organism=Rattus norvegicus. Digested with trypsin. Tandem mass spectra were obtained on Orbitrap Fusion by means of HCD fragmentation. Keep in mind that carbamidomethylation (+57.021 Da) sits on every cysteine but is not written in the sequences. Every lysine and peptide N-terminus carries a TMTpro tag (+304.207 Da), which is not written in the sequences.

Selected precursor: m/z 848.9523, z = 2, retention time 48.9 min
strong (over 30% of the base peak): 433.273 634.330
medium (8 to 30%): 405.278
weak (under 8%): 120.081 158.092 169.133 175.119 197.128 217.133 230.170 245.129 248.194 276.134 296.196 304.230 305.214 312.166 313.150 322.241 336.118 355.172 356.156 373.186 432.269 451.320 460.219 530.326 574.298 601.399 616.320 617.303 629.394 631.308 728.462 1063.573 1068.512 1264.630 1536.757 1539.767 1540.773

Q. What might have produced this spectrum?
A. QPVVYGDPFQSR (0.99)

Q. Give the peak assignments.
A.
immonium F: 120.081
y1-NH3: 158.092
internal-PV-CO: 169.133
y1: 175.119
internal-PV: 197.128
internal-PF-CO: 217.133
internal-PF: 245.129
internal-FQ: 276.134
internal-PVV: 296.196
cleaved tag: 305.214
internal-YGD: 336.118
y3-NH3: 373.186
a1: 405.278
b1: 433.273
internal-PFQS: 460.219
b2: 530.326
a3: 601.399
y5-H2O: 616.320
y5-NH3: 617.303
b3: 629.394
internal-PVVYGD: 631.308
y5: 634.330
b4: 728.462
b7: 1063.573
y9: 1068.512
y11: 1264.630

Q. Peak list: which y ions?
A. y1, y5, y9 and y11.

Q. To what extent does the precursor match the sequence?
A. -0.3 ppm, based on a calculated m/z of 848.9525.

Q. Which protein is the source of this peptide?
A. Protein bassoon (Bsn, O88778), residues 1740 to 1751.